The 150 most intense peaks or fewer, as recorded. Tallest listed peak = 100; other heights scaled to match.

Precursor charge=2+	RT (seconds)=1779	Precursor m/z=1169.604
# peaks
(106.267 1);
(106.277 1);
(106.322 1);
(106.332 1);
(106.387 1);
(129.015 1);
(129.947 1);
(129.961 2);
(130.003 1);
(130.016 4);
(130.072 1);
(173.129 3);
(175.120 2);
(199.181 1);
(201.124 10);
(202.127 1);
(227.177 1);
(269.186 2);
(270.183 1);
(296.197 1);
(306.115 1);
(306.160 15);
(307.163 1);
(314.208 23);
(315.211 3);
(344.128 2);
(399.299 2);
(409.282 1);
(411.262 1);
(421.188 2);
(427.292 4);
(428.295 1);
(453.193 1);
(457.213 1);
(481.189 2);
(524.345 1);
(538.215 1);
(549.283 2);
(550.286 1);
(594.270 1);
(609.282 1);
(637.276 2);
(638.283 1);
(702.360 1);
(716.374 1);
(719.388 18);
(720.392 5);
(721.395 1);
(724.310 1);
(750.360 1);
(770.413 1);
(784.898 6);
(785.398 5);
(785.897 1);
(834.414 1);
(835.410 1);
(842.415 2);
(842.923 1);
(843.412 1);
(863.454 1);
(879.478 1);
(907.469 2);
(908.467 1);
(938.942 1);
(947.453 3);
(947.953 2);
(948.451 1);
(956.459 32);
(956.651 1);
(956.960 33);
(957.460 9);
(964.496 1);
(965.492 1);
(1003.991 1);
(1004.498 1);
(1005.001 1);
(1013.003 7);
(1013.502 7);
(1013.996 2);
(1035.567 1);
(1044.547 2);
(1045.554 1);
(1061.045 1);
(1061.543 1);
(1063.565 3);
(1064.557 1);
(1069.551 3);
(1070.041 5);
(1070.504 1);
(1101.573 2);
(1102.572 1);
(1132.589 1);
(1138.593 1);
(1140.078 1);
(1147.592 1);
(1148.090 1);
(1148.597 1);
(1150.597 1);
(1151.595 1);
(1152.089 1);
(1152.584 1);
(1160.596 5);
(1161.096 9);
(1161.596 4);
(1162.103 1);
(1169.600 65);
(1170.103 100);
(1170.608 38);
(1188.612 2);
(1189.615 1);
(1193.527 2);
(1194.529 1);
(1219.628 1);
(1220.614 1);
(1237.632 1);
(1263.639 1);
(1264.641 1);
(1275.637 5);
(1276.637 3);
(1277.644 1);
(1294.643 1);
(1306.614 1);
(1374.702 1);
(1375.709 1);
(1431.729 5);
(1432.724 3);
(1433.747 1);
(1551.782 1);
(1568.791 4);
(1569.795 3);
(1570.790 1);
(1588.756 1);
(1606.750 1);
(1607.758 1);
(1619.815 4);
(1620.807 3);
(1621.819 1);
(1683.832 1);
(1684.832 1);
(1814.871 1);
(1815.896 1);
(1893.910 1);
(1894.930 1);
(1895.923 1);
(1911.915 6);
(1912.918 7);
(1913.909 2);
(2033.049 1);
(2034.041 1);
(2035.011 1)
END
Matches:
1. TVIIPMDHGVSSGPLDGIKDMR (prob. 50%)
2. TVIIPMDHGVSSGPLDGLKDMR (prob. 50%)
I/L variants: identical fragment masses.
Peak assignments (best match):
173.129,a2
175.120,y1
199.181,int(II-CO)
201.124,b2
202.127,b2 isotope
227.177,int(II)
296.197,b3-H2O
306.160,y2
307.163,y2 isotope
314.208,b3
315.211,b3 isotope
344.128,int(PMD)
399.299,a4
409.282,b4-H2O
421.188,y3
427.292,b4
428.295,b4 isotope
457.213,int(IPMD)
481.189,int(PMDH)
524.345,b5
549.283,y4
550.286,y4 isotope
637.276,int(PMDHGV)
638.283,int(PMDHGV) isotope
702.360,y6-NH3
716.374,y14++
719.388,y6
720.392,y6 isotope
721.395,y6 2nd isotope
770.413,b7
784.898,y15++
785.398,y15++ isotope
785.897,y15++ 2nd isotope
834.414,y7
835.410,y7 isotope
842.415,y16++
842.923,y16++ isotope
879.478,a8
907.469,b8
908.467,b8 isotope
947.453,y18-H2O++
947.953,y18-H2O++ isotope
948.451,y18-H2O++ 2nd isotope
956.459,y18++
956.960,y18++ isotope
957.460,y18++ 2nd isotope
964.496,b9
965.492,b9 isotope
1003.991,y19-H2O++
1004.498,y19-NH3++
1005.001,y19-NH3++ isotope
1013.003,y19++
1013.502,y19++ isotope
1013.996,y19++ 2nd isotope
1035.567,a10
1044.547,y9
1045.554,y9 isotope
1063.565,b10
1069.551,y20++
1101.573,y10
1102.572,y10 isotope
1132.589,b11-H2O
1150.597,b11
1151.595,b11 isotope
1160.596,precursor-H2O++
1161.096,precursor-NH3++
1161.596,precursor-NH3++ isotope
1162.103,precursor-NH3++ 2nd isotope
1169.600,precursor++
1170.103,precursor++ isotope
1170.608,precursor++ 2nd isotope
1188.612,y11
1189.615,y11 isotope
1219.628,b12-H2O
1237.632,b12
1275.637,y12
1276.637,y12 isotope
1277.644,y12 2nd isotope
1294.643,b13
1374.702,y13
1375.709,y13 isotope
1431.729,y14
1432.724,y14 isotope
1551.782,y15-NH3
1568.791,y15
1569.795,y15 isotope
1570.790,y15 2nd isotope
1619.815,b16
1620.807,b16 isotope
1621.819,b16 2nd isotope
1683.832,y16
1684.832,y16 isotope
1814.871,y17
1893.910,y18-H2O
1911.915,y18
1912.918,y18 isotope
1913.909,y18 2nd isotope
2033.049,b20
2034.041,b20 isotope

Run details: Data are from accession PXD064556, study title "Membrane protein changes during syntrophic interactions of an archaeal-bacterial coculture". The study's record names Nitratidesulfovibrio vulgaris str. Hildenborough and Methanococcus maripaludis S2. The sample: treatment: monoculture; material: whole cells; medium: CCMA medium, anaerobic, 37 °C; time: stationary phase. Protein digestion was performed with trypsin. Fragmentation by HCD; spectra measured on Orbitrap Exploris 480.